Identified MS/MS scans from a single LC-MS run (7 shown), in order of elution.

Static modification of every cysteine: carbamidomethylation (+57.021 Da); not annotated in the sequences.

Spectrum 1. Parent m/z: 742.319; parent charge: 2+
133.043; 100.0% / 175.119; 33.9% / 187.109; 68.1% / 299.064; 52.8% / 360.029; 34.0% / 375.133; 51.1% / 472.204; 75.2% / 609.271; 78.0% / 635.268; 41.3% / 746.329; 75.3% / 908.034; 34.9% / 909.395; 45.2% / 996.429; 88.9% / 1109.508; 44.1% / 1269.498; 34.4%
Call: DVCISYHHHCR [firm]
Fragment matches:
133.043; 100.0% = immonium C(cam) / 175.119; 33.9% = y1 / 187.109; 68.1% = a2 / 299.064; 52.8% = unknown / 360.029; 34.0% = unknown / 375.133; 51.1% = b3 / 472.204; 75.2% = y3 / 609.271; 78.0% = y4 / 635.268; 41.3% = y9^2 / 746.329; 75.3% = y5 / 908.034; 34.9% = unknown / 909.395; 45.2% = y6 / 996.429; 88.9% = y7 / 1109.508; 44.1% = y8 / 1269.498; 34.4% = unknown

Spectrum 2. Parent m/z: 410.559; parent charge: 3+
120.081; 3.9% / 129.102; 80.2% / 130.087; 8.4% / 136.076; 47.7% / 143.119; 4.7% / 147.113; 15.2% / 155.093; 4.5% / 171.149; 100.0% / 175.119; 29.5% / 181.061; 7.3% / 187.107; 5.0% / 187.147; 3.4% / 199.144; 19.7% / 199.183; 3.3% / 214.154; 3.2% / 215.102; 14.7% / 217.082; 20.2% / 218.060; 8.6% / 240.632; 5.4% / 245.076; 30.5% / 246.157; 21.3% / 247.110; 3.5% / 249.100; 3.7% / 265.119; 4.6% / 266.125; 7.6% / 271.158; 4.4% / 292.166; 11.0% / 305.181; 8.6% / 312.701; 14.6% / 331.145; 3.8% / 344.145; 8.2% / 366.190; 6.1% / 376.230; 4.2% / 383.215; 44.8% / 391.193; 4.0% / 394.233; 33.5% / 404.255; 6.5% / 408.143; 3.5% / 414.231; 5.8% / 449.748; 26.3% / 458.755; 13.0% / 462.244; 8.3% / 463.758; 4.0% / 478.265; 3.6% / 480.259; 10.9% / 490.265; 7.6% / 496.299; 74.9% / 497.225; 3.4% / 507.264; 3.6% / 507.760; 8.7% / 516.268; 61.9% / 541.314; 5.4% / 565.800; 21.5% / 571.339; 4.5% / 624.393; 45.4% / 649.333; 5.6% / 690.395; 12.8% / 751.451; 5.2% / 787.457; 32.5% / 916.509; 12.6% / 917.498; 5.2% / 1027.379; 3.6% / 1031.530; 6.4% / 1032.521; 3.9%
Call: VVDEYKLHAR [firm]
Fragment matches:
120.081; 3.9% = unknown / 129.102; 80.2% = unknown / 130.087; 8.4% = unknown / 136.076; 47.7% = immonium Y / 143.119; 4.7% = unknown / 147.113; 15.2% = unknown / 155.093; 4.5% = unknown / 171.149; 100.0% = a2 / 175.119; 29.5% = y1 / 181.061; 7.3% = unknown / 187.107; 5.0% = int(VD-CO) / 187.147; 3.4% = unknown / 199.144; 19.7% = b2 / 199.183; 3.3% = unknown / 214.154; 3.2% = unknown / 215.102; 14.7% = int(VD) / 217.082; 20.2% = int(DE-CO) / 218.060; 8.6% = unknown / 240.632; 5.4% = unknown / 245.076; 30.5% = int(DE) / 246.157; 21.3% = y2 / 247.110; 3.5% = unknown / 249.100; 3.7% = unknown / 265.119; 4.6% = unknown / 266.125; 7.6% = unknown / 271.158; 4.4% = unknown / 292.166; 11.0% = int(YK) / 305.181; 8.6% = unknown / 312.701; 14.6% = y5^2 / 331.145; 3.8% = unknown / 344.145; 8.2% = int(VDE) / 366.190; 6.1% = y3-NH3 / 376.230; 4.2% = unknown / 383.215; 44.8% = y3 / 391.193; 4.0% = unknown / 394.233; 33.5% = y6^2 / 404.255; 6.5% = unknown / 408.143; 3.5% = int(DEY) / 414.231; 5.8% = unknown / 449.748; 26.3% = y7-H2O^2 / 458.755; 13.0% = y7^2 / 462.244; 8.3% = unknown / 463.758; 4.0% = unknown / 478.265; 3.6% = unknown / 480.259; 10.9% = unknown / 490.265; 7.6% = unknown / 496.299; 74.9% = y4 / 497.225; 3.4% = unknown / 507.264; 3.6% = y8-H2O^2 / 507.760; 8.7% = unknown / 516.268; 61.9% = y8^2 / 541.314; 5.4% = unknown / 565.800; 21.5% = y9^2 / 571.339; 4.5% = unknown / 624.393; 45.4% = y5 / 649.333; 5.6% = unknown / 690.395; 12.8% = unknown / 751.451; 5.2% = unknown / 787.457; 32.5% = y6 / 916.509; 12.6% = y7 / 917.498; 5.2% = unknown / 1027.379; 3.6% = unknown / 1031.530; 6.4% = y8 / 1032.521; 3.9% = unknown

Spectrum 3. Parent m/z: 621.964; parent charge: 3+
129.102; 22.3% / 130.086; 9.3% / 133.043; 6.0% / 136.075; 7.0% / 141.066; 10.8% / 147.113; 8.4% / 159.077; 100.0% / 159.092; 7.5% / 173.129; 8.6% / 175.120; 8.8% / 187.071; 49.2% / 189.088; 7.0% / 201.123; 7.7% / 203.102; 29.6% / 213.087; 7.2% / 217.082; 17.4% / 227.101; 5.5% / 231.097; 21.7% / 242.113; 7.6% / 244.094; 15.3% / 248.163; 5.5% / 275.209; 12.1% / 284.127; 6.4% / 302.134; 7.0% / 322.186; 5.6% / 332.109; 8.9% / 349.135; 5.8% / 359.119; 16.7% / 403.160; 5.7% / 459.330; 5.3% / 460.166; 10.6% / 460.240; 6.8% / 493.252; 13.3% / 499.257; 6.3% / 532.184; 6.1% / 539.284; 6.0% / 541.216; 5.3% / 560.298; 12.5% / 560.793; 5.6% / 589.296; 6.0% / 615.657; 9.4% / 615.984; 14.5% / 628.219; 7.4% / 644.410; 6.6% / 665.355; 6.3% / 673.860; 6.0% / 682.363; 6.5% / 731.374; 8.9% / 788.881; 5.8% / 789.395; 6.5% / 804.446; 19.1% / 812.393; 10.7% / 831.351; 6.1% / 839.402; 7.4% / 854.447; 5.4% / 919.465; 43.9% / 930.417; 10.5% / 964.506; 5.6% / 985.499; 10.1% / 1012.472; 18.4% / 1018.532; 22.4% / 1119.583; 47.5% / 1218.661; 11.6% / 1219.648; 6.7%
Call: DATDDQVTVDCANAIKK [firm]
Fragment matches:
129.102; 22.3% = y1-H2O / 130.086; 9.3% = y1-NH3 / 133.043; 6.0% = immonium C(cam) / 136.075; 7.0% = unknown / 141.066; 10.8% = unknown / 147.113; 8.4% = y1 / 159.077; 100.0% = a2 / 159.092; 7.5% = unknown / 173.129; 8.6% = int(VT-CO) / 175.120; 8.8% = unknown / 187.071; 49.2% = b2 / 189.088; 7.0% = int(TD-CO) / 201.123; 7.7% = int(VT) / 203.102; 29.6% = unknown / 213.087; 7.2% = unknown / 217.082; 17.4% = int(TD) / 227.101; 5.5% = unknown / 231.097; 21.7% = unknown / 242.113; 7.6% = unknown / 244.094; 15.3% = int(DQ) / 248.163; 5.5% = unknown / 275.209; 12.1% = y2 / 284.127; 6.4% = unknown / 302.134; 7.0% = unknown / 322.186; 5.6% = unknown / 332.109; 8.9% = int(TDD) / 349.135; 5.8% = unknown / 359.119; 16.7% = int(DDQ) / 403.160; 5.7% = unknown / 459.330; 5.3% = y4 / 460.166; 10.6% = int(TDDQ) / 460.240; 6.8% = y8^2 / 493.252; 13.3% = unknown / 499.257; 6.3% = unknown / 532.184; 6.1% = unknown / 539.284; 6.0% = unknown / 541.216; 5.3% = unknown / 560.298; 12.5% = y10^2 / 560.793; 5.6% = unknown / 589.296; 6.0% = unknown / 615.657; 9.4% = unknown / 615.984; 14.5% = unknown / 628.219; 7.4% = b6-H2O / 644.410; 6.6% = y6 / 665.355; 6.3% = y12-NH3^2 / 673.860; 6.0% = y12^2 / 682.363; 6.5% = unknown / 731.374; 8.9% = y13^2 / 788.881; 5.8% = y14^2 / 789.395; 6.5% = unknown / 804.446; 19.1% = y7 / 812.393; 10.7% = unknown / 831.351; 6.1% = unknown / 839.402; 7.4% = y15^2 / 854.447; 5.4% = unknown / 919.465; 43.9% = y8 / 930.417; 10.5% = unknown / 964.506; 5.6% = unknown / 985.499; 10.1% = unknown / 1012.472; 18.4% = unknown / 1018.532; 22.4% = y9 / 1119.583; 47.5% = y10 / 1218.661; 11.6% = y11 / 1219.648; 6.7% = unknown
Looks chimeric with: TEAESWYQTK, charge 2, m/z 621.79; its peaks: b2 231.097, y2 248.163, b3 302.134, y4 539.284, y6 812.393, y8 1012.472

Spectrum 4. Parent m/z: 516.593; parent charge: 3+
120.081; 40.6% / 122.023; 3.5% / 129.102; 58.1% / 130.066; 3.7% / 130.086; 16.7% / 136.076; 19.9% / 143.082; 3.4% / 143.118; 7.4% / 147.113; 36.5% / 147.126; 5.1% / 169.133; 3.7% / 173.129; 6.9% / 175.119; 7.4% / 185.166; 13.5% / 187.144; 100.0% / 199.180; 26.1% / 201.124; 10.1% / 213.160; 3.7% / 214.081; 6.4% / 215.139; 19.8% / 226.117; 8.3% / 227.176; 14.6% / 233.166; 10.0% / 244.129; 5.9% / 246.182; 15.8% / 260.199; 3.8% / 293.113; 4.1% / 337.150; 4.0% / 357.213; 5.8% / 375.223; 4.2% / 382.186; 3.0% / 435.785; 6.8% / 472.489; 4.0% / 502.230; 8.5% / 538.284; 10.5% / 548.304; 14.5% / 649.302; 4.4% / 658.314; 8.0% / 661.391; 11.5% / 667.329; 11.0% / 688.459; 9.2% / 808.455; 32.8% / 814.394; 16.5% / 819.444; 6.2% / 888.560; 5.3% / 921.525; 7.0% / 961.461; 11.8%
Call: TLEDKFFEYEVK [firm]
Fragment matches:
120.081; 40.6% = immonium F / 122.023; 3.5% = unknown / 129.102; 58.1% = y1-H2O / 130.066; 3.7% = unknown / 130.086; 16.7% = y1-NH3 / 136.076; 19.9% = immonium Y / 143.082; 3.4% = unknown / 143.118; 7.4% = unknown / 147.113; 36.5% = y1 / 147.126; 5.1% = unknown / 169.133; 3.7% = unknown / 173.129; 6.9% = unknown / 175.119; 7.4% = unknown / 185.166; 13.5% = unknown / 187.144; 100.0% = a2 / 199.180; 26.1% = unknown / 201.124; 10.1% = unknown / 213.160; 3.7% = unknown / 214.081; 6.4% = unknown / 215.139; 19.8% = b2 / 226.117; 8.3% = unknown / 227.176; 14.6% = unknown / 233.166; 10.0% = unknown / 244.129; 5.9% = int(DK) / 246.182; 15.8% = y2 / 260.199; 3.8% = unknown / 293.113; 4.1% = int(EY) / 337.150; 4.0% = unknown / 357.213; 5.8% = y3-H2O / 375.223; 4.2% = y3 / 382.186; 3.0% = unknown / 435.785; 6.8% = unknown / 472.489; 4.0% = unknown / 502.230; 8.5% = unknown / 538.284; 10.5% = y4 / 548.304; 14.5% = unknown / 649.302; 4.4% = unknown / 658.314; 8.0% = y10-H2O^2 / 661.391; 11.5% = unknown / 667.329; 11.0% = y5 / 688.459; 9.2% = unknown / 808.455; 32.8% = unknown / 814.394; 16.5% = y6 / 819.444; 6.2% = unknown / 888.560; 5.3% = unknown / 921.525; 7.0% = unknown / 961.461; 11.8% = y7

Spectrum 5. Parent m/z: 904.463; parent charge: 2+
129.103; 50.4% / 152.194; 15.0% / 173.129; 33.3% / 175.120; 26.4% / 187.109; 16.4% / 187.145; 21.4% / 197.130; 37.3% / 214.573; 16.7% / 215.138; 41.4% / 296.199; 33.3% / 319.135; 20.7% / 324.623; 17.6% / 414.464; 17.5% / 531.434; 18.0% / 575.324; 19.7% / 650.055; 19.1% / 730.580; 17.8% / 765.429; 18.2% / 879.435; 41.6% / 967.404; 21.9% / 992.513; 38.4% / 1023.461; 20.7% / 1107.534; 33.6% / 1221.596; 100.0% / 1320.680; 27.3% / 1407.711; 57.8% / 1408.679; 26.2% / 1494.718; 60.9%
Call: ITVSSVNDINSFNLER [firm]
Fragment matches:
129.103; 50.4% = unknown / 152.194; 15.0% = unknown / 173.129; 33.3% = unknown / 175.120; 26.4% = y1 / 187.109; 16.4% = int(VS) / 187.145; 21.4% = a2 / 197.130; 37.3% = b2-H2O / 214.573; 16.7% = unknown / 215.138; 41.4% = b2 / 296.199; 33.3% = b3-H2O / 319.135; 20.7% = unknown / 324.623; 17.6% = unknown / 414.464; 17.5% = unknown / 531.434; 18.0% = unknown / 575.324; 19.7% = unknown / 650.055; 19.1% = unknown / 730.580; 17.8% = unknown / 765.429; 18.2% = unknown / 879.435; 41.6% = y7 / 967.404; 21.9% = unknown / 992.513; 38.4% = y8 / 1023.461; 20.7% = unknown / 1107.534; 33.6% = y9 / 1221.596; 100.0% = y10 / 1320.680; 27.3% = y11 / 1407.711; 57.8% = y12 / 1408.679; 26.2% = unknown / 1494.718; 60.9% = y13

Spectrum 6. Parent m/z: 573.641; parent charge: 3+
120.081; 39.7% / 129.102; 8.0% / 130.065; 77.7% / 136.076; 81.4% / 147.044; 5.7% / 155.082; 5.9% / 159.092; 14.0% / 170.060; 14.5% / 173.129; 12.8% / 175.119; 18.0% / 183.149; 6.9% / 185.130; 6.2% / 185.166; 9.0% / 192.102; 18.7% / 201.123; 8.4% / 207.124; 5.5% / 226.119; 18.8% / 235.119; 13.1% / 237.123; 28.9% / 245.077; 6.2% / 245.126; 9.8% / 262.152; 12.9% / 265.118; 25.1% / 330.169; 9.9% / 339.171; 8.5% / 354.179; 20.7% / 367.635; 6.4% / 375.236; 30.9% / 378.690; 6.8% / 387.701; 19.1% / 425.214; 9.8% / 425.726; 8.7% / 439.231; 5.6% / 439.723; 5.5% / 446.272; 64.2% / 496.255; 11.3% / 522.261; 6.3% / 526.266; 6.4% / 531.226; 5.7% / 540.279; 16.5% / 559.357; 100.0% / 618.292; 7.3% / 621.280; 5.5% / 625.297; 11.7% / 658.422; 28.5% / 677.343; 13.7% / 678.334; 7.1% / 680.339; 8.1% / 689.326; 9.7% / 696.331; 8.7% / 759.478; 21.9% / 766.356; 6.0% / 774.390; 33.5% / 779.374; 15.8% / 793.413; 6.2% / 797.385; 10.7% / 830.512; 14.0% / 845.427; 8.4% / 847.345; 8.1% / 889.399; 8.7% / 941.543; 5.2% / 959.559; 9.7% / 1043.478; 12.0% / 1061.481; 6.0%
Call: YTPQQAAEATVLALSR [firm]
Fragment matches:
120.081; 39.7% = unknown / 129.102; 8.0% = unknown / 130.065; 77.7% = unknown / 136.076; 81.4% = immonium Y / 147.044; 5.7% = unknown / 155.082; 5.9% = unknown / 159.092; 14.0% = unknown / 170.060; 14.5% = unknown / 173.129; 12.8% = int(TV-CO) / 175.119; 18.0% = y1 / 183.149; 6.9% = unknown / 185.130; 6.2% = int(LA) / 185.166; 9.0% = unknown / 192.102; 18.7% = unknown / 201.123; 8.4% = int(TV) / 207.124; 5.5% = unknown / 226.119; 18.8% = int(PQ) / 235.119; 13.1% = unknown / 237.123; 28.9% = a2 / 245.077; 6.2% = unknown / 245.126; 9.8% = y2-NH3 / 262.152; 12.9% = y2 / 265.118; 25.1% = b2 / 330.169; 9.9% = unknown / 339.171; 8.5% = unknown / 354.179; 20.7% = int(PQQ) / 367.635; 6.4% = unknown / 375.236; 30.9% = y3 / 378.690; 6.8% = unknown / 387.701; 19.1% = unknown / 425.214; 9.8% = int(PQQA) / 425.726; 8.7% = unknown / 439.231; 5.6% = unknown / 439.723; 5.5% = unknown / 446.272; 64.2% = y4 / 496.255; 11.3% = int(PQQAA) / 522.261; 6.3% = unknown / 526.266; 6.4% = unknown / 531.226; 5.7% = unknown / 540.279; 16.5% = unknown / 559.357; 100.0% = y5 / 618.292; 7.3% = b5 / 621.280; 5.5% = unknown / 625.297; 11.7% = int(PQQAAE) / 658.422; 28.5% = y6 / 677.343; 13.7% = unknown / 678.334; 7.1% = unknown / 680.339; 8.1% = unknown / 689.326; 9.7% = b6 / 696.331; 8.7% = unknown / 759.478; 21.9% = y7 / 766.356; 6.0% = unknown / 774.390; 33.5% = unknown / 779.374; 15.8% = unknown / 793.413; 6.2% = unknown / 797.385; 10.7% = unknown / 830.512; 14.0% = y8 / 845.427; 8.4% = unknown / 847.345; 8.1% = unknown / 889.399; 8.7% = b8 / 941.543; 5.2% = y9-H2O / 959.559; 9.7% = y9 / 1043.478; 12.0% = b10-H2O / 1061.481; 6.0% = b10

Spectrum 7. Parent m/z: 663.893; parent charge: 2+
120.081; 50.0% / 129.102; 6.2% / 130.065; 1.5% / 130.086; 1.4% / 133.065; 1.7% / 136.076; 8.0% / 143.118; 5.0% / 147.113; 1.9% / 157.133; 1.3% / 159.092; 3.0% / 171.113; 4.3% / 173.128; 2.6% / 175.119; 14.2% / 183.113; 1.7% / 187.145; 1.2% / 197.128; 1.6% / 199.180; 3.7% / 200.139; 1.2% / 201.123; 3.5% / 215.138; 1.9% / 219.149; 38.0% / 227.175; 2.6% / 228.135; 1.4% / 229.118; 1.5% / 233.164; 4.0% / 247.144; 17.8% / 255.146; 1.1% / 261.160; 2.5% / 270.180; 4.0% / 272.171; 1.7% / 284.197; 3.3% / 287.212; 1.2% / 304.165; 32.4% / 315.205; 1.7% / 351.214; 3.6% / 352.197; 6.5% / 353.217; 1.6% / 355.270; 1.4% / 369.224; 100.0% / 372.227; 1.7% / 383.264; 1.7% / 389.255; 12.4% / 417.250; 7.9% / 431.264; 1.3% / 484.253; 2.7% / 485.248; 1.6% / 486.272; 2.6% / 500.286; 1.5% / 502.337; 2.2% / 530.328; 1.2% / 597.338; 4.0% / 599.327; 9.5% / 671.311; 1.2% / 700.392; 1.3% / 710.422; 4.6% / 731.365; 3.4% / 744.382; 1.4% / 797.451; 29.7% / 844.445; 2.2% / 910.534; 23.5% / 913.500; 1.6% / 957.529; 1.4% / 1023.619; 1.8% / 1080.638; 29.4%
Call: FVGLISLIDPPR [firm]
Fragment matches:
120.081; 50.0% = immonium F / 129.102; 6.2% = unknown / 130.065; 1.5% = unknown / 130.086; 1.4% = unknown / 133.065; 1.7% = unknown / 136.076; 8.0% = unknown / 143.118; 5.0% = int(GL-CO) / 147.113; 1.9% = unknown / 157.133; 1.3% = unknown / 159.092; 3.0% = unknown / 171.113; 4.3% = int(GL) / 173.128; 2.6% = int(IS-CO) / 175.119; 14.2% = y1 / 183.113; 1.7% = int(IS-H2O) / 187.145; 1.2% = unknown / 197.128; 1.6% = unknown / 199.180; 3.7% = int(LI-CO) / 200.139; 1.2% = unknown / 201.123; 3.5% = int(IS) / 215.138; 1.9% = unknown / 219.149; 38.0% = a2 / 227.175; 2.6% = int(LI) / 228.135; 1.4% = unknown / 229.118; 1.5% = int(ID) / 233.164; 4.0% = unknown / 247.144; 17.8% = b2 / 255.146; 1.1% = y2-NH3 / 261.160; 2.5% = unknown / 270.180; 4.0% = int(VGL) / 272.171; 1.7% = y2 / 284.197; 3.3% = int(GLI) / 287.212; 1.2% = unknown / 304.165; 32.4% = b3 / 315.205; 1.7% = unknown / 351.214; 3.6% = y3-H2O / 352.197; 6.5% = y3-NH3 / 353.217; 1.6% = unknown / 355.270; 1.4% = unknown / 369.224; 100.0% = y3 / 372.227; 1.7% = unknown / 383.264; 1.7% = int(VGLI) / 389.255; 12.4% = a4 / 417.250; 7.9% = b4 / 431.264; 1.3% = unknown / 484.253; 2.7% = y4 / 485.248; 1.6% = unknown / 486.272; 2.6% = unknown / 500.286; 1.5% = unknown / 502.337; 2.2% = a5 / 530.328; 1.2% = b5 / 597.338; 4.0% = y5 / 599.327; 9.5% = unknown / 671.311; 1.2% = unknown / 700.392; 1.3% = unknown / 710.422; 4.6% = y6 / 731.365; 3.4% = unknown / 744.382; 1.4% = unknown / 797.451; 29.7% = y7 / 844.445; 2.2% = unknown / 910.534; 23.5% = y8 / 913.500; 1.6% = unknown / 957.529; 1.4% = unknown / 1023.619; 1.8% = y9 / 1080.638; 29.4% = y10

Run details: The protein sample was treated with trypsin for digestion. These spectra were measured on Q Exactive HF.